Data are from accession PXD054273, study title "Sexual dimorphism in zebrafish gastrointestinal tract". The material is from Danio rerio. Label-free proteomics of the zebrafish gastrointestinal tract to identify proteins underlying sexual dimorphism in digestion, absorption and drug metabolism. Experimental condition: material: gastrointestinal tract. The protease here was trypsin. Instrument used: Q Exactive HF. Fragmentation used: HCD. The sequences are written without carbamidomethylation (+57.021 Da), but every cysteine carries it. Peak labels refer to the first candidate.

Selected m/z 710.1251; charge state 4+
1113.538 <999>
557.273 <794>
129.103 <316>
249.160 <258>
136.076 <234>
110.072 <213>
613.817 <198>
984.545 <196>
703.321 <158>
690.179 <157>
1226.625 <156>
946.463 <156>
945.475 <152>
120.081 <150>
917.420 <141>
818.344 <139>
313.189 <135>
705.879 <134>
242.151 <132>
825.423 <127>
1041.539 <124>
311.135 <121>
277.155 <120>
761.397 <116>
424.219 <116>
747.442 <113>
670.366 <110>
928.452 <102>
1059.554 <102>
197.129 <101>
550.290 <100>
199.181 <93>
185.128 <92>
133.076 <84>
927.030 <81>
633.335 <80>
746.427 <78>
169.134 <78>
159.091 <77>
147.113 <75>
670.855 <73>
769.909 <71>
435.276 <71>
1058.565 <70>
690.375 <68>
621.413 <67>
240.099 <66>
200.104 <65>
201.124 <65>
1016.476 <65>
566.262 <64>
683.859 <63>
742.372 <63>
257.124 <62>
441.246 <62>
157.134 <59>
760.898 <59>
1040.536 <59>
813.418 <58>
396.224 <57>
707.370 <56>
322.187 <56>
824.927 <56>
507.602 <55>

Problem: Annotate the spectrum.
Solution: y(1) +K = 147.113 | y(5) = 566.262 | y(6) +H = 703.321 | y(7) +D = 818.344 | y(8) +V = 917.420 | y(9) +V = 1016.476 | y(10) +P = 1113.538 | y(10)++ = 557.273 | y(11) +L = 1226.625 | y(11)++ = 613.817 | y(12)++ +L = 670.366 | y(13)++ +A = 705.879 | y(14)++ +Q = 769.909 | b(2) +LY = 277.155 | b(9) = 945.475 | b(10) +I = 1058.565 | y(1)-H2O = 129.103 | y(14)-H2O++ = 760.898 | y(14)-NH3++ = 761.397 | y(15)-H2O++ = 824.927 | y(15)-NH3++ = 825.423 | b(7)-NH3 = 742.372 | b(8)-NH3 = 813.418 | b(9)-NH3 = 928.452 | b(10)-H2O = 1040.536 | b(10)-NH3 = 1041.539 | a(2) = 249.160 | int(LA-CO) = 157.134 | int(PV-CO) = 169.134 | int(LA) = 185.128 | int(PV) = 197.129 | int(QA) = 200.104 | int(LQ) = 242.151 | int(QQ) = 257.124 | int(QAL) = 313.189 | int(LQQA) = 441.246 | immonium H = 110.072 | immonium Y = 136.076

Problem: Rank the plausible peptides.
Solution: LYTNGPLADILQQALLPVVDHATCSK (confidence 0.99)

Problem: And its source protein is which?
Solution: pancreatic elastase II (ela2l, Q7SZ51), residues 161 to 186.

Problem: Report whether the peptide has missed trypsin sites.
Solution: It has none.

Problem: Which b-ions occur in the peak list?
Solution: b2, b9 and b10.